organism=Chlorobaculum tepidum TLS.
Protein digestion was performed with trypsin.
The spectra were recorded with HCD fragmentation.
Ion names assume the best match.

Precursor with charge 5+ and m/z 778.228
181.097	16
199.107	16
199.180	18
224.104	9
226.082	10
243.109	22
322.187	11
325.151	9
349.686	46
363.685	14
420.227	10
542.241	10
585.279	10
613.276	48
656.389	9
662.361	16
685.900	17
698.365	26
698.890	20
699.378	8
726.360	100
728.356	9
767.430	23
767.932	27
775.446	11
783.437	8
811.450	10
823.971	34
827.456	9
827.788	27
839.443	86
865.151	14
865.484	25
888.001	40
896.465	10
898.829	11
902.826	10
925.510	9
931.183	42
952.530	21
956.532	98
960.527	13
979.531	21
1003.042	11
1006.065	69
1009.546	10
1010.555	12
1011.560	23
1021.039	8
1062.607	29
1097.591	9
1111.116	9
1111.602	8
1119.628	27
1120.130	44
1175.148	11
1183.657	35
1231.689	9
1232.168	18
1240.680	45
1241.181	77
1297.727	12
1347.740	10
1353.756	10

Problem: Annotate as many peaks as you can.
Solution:
181.097 int(PT-H2O)
199.107 int(PT)
243.109 int(NQ)
322.187 b3
363.685 b7++
420.227 b8++
585.279 a6
613.276 b6
656.389 y5
662.361 b7-CH4SO
685.900 y12++
698.365 a7
726.360 b7
767.430 y13++
767.932 y13++ 13C
775.446 b8-CH4SO
811.450 a8
823.971 y14++
827.456 y21+++
839.443 b8
865.151 y22+++
865.484 y22+++ 13C
888.001 y15++
898.829 y23+++
931.183 y24+++
952.530 b9
956.532 y16++
979.531 b19-H2O++
1006.065 y17++
1009.546 b10
1010.555 b10 13C
1062.607 y18++
1111.116 y19-NH3++
1119.628 y19++
1120.130 y19++ 13C
1175.148 y20-NH3++
1183.657 y20++
1232.168 y21-NH3++
1240.680 y21++
1241.181 y21++ 13C
1347.740 y23++
1353.756 y12-NH3

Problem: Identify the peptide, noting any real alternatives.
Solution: IAHSM(+15.99)GIIIGSPTINQNIVHQIYGIFAVLNPLRDR
Confidence: firm

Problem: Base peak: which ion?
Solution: m/z: 726.360 | Ion: b7 | Description: the first 7 residues (IAHSMGI), charge 1+

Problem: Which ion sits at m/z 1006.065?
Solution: m/z 1006.065: y17++, the last 17 residues (VHQIYGIFAVLNPLRDR), charge 2+.

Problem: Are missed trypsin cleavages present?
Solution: 1 in total, after R33.

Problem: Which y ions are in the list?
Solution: y5, y12, y13, y14, y15, y16, y17, y18, y19, y20, y21, y22, y23 and y24.